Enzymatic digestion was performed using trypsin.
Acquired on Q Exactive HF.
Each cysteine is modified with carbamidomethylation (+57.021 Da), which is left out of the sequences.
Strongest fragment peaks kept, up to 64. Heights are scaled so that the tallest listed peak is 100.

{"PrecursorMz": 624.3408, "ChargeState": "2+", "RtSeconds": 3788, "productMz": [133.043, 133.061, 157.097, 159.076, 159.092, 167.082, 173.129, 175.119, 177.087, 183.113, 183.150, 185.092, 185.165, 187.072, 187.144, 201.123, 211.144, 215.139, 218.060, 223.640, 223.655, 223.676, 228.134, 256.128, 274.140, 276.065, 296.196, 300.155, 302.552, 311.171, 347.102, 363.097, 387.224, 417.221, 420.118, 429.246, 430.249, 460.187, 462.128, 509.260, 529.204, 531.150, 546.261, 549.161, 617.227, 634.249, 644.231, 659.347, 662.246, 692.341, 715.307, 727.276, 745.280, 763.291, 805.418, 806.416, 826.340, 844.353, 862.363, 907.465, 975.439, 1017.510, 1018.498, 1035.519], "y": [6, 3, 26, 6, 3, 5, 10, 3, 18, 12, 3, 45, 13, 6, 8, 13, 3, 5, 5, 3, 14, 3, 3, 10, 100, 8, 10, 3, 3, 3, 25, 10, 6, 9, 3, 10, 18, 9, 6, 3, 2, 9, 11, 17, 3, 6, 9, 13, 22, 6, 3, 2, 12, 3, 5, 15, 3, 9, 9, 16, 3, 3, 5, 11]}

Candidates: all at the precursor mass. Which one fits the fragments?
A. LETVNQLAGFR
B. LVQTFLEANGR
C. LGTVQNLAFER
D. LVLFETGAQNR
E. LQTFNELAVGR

Selected: B, LVQTFLEANGR.

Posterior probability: 0.99
Identified fragments:
175.119  y1+
185.165  a2+
417.221  y4+
509.260  y9-H2O++
546.261  y5+
659.347  y6+
806.416  y7+
907.465  y8+
1017.510  y9-H2O+
1018.498  y9-NH3+
1035.519  y9+